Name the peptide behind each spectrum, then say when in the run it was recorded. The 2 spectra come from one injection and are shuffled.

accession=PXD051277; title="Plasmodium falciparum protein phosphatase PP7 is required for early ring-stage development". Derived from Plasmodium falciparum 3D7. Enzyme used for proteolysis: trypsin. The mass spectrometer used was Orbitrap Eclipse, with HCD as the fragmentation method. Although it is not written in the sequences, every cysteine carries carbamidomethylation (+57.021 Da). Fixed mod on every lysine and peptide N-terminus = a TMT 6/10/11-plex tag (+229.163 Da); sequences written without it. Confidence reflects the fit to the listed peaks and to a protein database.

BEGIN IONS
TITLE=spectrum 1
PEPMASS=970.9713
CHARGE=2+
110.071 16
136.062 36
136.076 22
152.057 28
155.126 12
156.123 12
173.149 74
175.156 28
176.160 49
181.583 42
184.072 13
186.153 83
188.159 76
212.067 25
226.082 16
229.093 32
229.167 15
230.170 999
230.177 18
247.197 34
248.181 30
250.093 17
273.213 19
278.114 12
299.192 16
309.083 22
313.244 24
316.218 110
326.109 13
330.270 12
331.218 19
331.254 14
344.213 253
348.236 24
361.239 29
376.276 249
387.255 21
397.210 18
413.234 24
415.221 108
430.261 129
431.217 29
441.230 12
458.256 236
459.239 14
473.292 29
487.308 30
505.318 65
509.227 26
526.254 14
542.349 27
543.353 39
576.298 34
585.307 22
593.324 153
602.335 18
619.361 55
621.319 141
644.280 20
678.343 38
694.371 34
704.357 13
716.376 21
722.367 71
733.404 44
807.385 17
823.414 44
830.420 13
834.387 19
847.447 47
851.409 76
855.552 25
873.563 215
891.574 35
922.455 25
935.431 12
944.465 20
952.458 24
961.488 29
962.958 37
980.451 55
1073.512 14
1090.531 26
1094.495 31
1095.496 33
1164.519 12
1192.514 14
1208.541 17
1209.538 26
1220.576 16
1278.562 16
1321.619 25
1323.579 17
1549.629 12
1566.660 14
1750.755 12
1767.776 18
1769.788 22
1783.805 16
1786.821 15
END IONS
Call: NNYTEENNNNEK
Assignment confidence: very high
Peak annotations:
230.170 tag ion
344.213 b(1)
376.276 y(1)
458.256 b(2)
593.324 a(3)
621.319 b(3)
430.261 a(2)
316.218 a(1)
851.409 b(5)
722.367 b(4)
505.318 y(2)
980.451 b(6)
619.361 y(3)
847.447 y(5)
823.414 a(5)
733.404 y(4)
694.371 a(4)
1095.496 b(7) isotope
1094.495 b(7)
487.308 y(2)-H2O
961.488 y(6)
1090.531 y(7)
952.458 a(6)
136.076 imm. Y
716.376 y(4)-NH3
944.465 y(6)-NH3
834.387 b(5)-NH3
602.335 y(3)-NH3
1208.541 b(8)
1073.512 y(7)-NH3
704.357 b(4)-H2O
830.420 y(5)-NH3
441.230 b(2)-NH3
Eluted at 27.9 min

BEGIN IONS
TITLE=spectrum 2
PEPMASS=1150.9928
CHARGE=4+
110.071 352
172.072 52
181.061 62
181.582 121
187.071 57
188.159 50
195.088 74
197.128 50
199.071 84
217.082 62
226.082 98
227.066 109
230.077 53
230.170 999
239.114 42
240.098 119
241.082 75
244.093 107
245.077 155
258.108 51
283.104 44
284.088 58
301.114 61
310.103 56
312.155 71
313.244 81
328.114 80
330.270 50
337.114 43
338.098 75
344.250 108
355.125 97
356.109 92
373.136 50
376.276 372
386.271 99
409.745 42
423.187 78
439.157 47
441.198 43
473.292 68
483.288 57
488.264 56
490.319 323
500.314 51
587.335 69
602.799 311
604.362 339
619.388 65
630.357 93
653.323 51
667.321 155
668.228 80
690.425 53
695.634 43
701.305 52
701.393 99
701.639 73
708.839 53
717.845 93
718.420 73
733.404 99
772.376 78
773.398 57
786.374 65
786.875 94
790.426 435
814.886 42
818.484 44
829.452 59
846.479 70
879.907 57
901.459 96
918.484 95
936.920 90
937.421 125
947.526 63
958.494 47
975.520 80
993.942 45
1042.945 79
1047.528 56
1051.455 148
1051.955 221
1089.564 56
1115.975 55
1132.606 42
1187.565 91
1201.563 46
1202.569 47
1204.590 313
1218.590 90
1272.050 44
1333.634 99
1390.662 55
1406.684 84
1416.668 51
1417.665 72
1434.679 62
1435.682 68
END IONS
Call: RNFAQENDETHGEDNDELT(+79.97)DEEQDELGNEQGENNK
Assignment confidence: very high
Peak annotations:
230.170 tag ion
790.426 y(5)
376.276 y(1)
110.071 imm. H
604.362 y(3)
490.319 y(2)
1204.590 b(8)
602.799 b(8) 2+
1051.955 b(16) 2+ isotope
667.321 b(9) 2+
245.077 internal DE
1051.455 b(16) 2+
937.421 b(14) 2+ isotope
240.098 internal QE-H2O
227.066 internal DE-H2O
244.093 internal EN
386.271 b(1)
733.404 y(4)
701.393 b(4)-NH3
1333.634 b(9)
226.082 internal EN-H2O
355.125 internal EQD-H2O
901.459 y(6)-NH3
918.484 y(6)
786.875 b(11) 2+ isotope
717.845 b(10) 2+
630.357 b(3)-NH3
1187.565 b(8)-NH3
936.920 b(14) 2+
1218.590 y(9)
1406.684 a(10)
975.520 b(6)
1042.945 b(16)-NH3 2+
195.088 internal HG
701.639 b(16) 3+ isotope
718.420 b(4)
1417.665 b(10)-NH3
846.479 b(5)
587.335 y(3)-NH3
473.292 y(2)-NH3
1435.682 b(10) isotope
619.388 a(3)
786.374 b(11) 2+
947.526 a(6)
217.082 internal DE-CO
1434.679 b(10)
301.114 internal GNE
829.452 b(5)-NH3
483.288 b(2)-NH3
187.071 internal GE
773.398 y(5)-NH3
1047.528 y(7)
1089.564 b(7)
488.264 b(6) 2+
1115.975 b(17) 2+
708.839 b(10)-H2O 2+
690.425 a(4)
230.077 internal ND
172.072 internal GN
701.305 b(16) 3+
500.314 b(2)
258.108 internal QE
1416.668 b(10)-H2O
373.136 internal EQD
439.157 internal HGED
1202.569 y(9)-NH3 isotope
958.494 b(6)-NH3
1201.563 y(9)-NH3
993.942 b(15) 2+
818.484 a(5)
283.104 internal GNE-H2O
239.114 internal TH
814.886 b(12) 2+
Eluted at 68.5 min